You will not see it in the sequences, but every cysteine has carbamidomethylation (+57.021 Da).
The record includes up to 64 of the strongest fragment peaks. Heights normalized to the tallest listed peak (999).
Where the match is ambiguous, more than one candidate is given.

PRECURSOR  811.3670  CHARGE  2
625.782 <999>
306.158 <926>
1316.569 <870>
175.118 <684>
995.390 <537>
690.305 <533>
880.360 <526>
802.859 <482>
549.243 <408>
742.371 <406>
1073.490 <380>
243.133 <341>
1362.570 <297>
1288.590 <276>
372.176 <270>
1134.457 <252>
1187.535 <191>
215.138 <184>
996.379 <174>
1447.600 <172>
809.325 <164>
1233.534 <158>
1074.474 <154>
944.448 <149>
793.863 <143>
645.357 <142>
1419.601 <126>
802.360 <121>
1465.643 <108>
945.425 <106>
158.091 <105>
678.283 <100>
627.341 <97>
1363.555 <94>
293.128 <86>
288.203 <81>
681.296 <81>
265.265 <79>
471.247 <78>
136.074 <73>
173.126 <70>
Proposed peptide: IEEVRDAMENEMR (prob. 99%)
Chemical formula: C64H108N20O25S2
Precursor error: -2.6 ppm
Intensity explained: 85%
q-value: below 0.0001
Species: Homo sapiens
Neutral mass: 1620.719 Da
Stretches of unproven order: I1-E2
Interpreted peaks: y_1-17 = 158.091, y_1 = 175.118, a_2 = 215.138, b_2 = 243.133, y_2 = 306.158, b_3 = 372.176, b_4 = 471.247, y_4 = 549.243, y_10^2 = 625.782, b_5 = 627.341, y_5 = 678.283, y_11-18^2 = 681.296, y_11^2 = 690.305, b_6 = 742.371, p-18^2 = 802.360, p-17^2 = 802.859, y_6 = 809.325, y_7 = 880.360, b_8 = 944.448, y_8 = 995.390, b_9 = 1073.490, y_9-17 = 1134.457, b_10 = 1187.535, y_10-17 = 1233.534, b_11 = 1316.569, y_11-17 = 1362.570, b_12 = 1447.600

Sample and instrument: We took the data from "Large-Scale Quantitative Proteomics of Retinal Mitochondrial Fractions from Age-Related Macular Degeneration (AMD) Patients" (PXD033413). The sample originates from Homo sapiens. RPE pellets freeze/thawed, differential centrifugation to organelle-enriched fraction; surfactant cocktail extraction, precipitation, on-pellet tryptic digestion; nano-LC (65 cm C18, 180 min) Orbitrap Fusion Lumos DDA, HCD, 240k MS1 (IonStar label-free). Proteins were digested with trypsin. Which instrument? Orbitrap Fusion Lumos.